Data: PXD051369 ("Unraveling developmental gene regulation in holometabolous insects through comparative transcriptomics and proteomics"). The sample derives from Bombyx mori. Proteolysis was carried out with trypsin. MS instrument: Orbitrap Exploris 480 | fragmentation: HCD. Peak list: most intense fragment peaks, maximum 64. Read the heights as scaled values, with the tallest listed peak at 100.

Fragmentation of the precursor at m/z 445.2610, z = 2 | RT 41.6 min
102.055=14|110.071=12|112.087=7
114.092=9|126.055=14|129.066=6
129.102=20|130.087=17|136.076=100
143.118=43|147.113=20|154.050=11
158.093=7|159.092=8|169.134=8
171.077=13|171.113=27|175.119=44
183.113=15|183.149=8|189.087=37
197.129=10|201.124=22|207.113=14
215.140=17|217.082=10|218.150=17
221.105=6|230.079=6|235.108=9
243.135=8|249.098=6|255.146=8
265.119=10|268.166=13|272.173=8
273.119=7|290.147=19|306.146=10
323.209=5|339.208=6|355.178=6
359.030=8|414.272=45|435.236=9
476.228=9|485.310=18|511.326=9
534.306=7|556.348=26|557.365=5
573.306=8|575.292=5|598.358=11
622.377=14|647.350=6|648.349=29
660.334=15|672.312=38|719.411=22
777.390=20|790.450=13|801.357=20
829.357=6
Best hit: VAYAAPVAK
Probability correct: 99%
Chemical formula: C42H68N10O11
Theoretical neutral mass: 888.5069 Da
Mass error: +0.6 ppm
Bonds covered: 8 of 8
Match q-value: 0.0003
Fragment ions:
mz,ion
129.102,y1-18
130.087,y1-17
136.076,imm(Y)
143.118,a2
147.113,y1
171.113,b2
201.124,y2-17
218.150,y2
268.166,internal APV
306.146,internal AYA
414.272,y4
485.310,y5
556.348,y6
573.306,b6
719.411,y7
790.450,y8